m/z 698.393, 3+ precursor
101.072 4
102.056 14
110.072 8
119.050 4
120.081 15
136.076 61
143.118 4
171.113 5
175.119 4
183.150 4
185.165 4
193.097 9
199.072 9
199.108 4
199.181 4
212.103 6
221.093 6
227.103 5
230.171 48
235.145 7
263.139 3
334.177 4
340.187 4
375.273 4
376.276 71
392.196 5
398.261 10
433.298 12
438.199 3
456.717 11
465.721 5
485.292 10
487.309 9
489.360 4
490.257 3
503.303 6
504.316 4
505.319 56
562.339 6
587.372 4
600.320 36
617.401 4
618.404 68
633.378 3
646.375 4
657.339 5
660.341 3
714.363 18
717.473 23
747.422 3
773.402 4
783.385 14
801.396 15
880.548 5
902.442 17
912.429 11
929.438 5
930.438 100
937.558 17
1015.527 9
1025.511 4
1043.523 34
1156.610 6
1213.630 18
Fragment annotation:
376.28	y1
505.32	y2
618.40	y3
717.47	y4
937.56	y6
747.42	y12++
398.26	b2
485.29	b3
600.32	b4
657.34	b5
714.36	b6
801.40	b7
930.44	b8
1043.52	b9
1156.61	b10
1213.63	b11
487.31	y2-H2O
783.39	b7-H2O
912.43	b8-H2O
1025.51	b9-H2O
773.40	a7
902.44	a8
1015.53	a9
143.12	internal LG-CO
171.11	internal LG
193.10	internal GY-CO
221.09	internal GY
235.15	internal YV-CO
263.14	internal YV
334.18	internal LGY
102.06	imm(E)
136.08	imm(Y)
230.17	whole tag
Matches:
* [+229.1629]-PASDGGSEILGYVLEK[+229.1629] [99%]
Modifications: a TMT 6/10/11-plex tag on the N-terminus and a TMT 6/10/11-plex tag on K16; Molecular formula: C88[13C]8H155N19[15N]2O30; Calculated monoisotopic mass: 2092.1458 Da; Bonds covered: 14 of 15; Measured neutral mass: 2092.157 Da

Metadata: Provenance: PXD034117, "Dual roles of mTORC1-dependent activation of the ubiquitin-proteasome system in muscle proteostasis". Sample: Mus musculus. Sample details: material: skeletal muscle. Proteins were proteolysed with trypsin. Acquisition was done on Q Exactive HF.